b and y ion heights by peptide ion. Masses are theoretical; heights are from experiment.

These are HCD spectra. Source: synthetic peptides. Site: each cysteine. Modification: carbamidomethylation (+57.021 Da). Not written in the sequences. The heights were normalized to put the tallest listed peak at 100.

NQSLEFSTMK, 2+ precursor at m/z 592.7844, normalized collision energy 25
(147.113,8%) = y1
(243.109,48%) = b2
(278.153,4%) = y2
(330.141,7%) = b3
(379.201,6%) = y3
(428.218,2%) = y7^2+
(466.233,12%) = y4
(471.734,9%) = y8^2+
(535.763,5%) = y9^2+
(572.267,2%) = b5
(613.301,20%) = y5
(742.344,30%) = y6
(855.428,27%) = y7
(942.460,100%) = y8

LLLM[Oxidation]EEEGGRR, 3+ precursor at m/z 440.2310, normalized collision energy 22
(227.175,15%) = b2
(416.699,4%) = y7^2+
(490.217,16%) = y8^2+
(546.759,100%) = y9^2+
(603.301,20%) = y10^2+

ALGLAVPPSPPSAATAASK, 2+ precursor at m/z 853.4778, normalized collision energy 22
(242.150,2%) = b3
(355.234,4%) = b4
(426.271,15%) = b5
(525.340,49%) = b6
(591.312,50%) = y13^2+
(622.392,1%) = b7
(640.846,3%) = y14^2+
(806.477,2%) = b9
(900.479,4%) = y10
(1084.563,3%) = y12
(1181.616,100%) = y13
(1280.684,4%) = y14
(1351.722,1%) = y15

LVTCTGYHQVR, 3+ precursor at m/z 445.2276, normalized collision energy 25
(175.119,3%) = y1
(213.160,12%) = b2
(270.156,2%) = y4^2+
(380.198,2%) = y6^2+
(402.246,5%) = y3
(430.722,9%) = y7^2+
(510.738,17%) = y8^2+
(539.305,8%) = y4
(561.261,100%) = y9^2+
(610.796,17%) = y10^2+
(632.307,3%) = b6
(702.368,3%) = y5
(759.390,11%) = y6
(860.437,20%) = y7
(1020.468,2%) = y8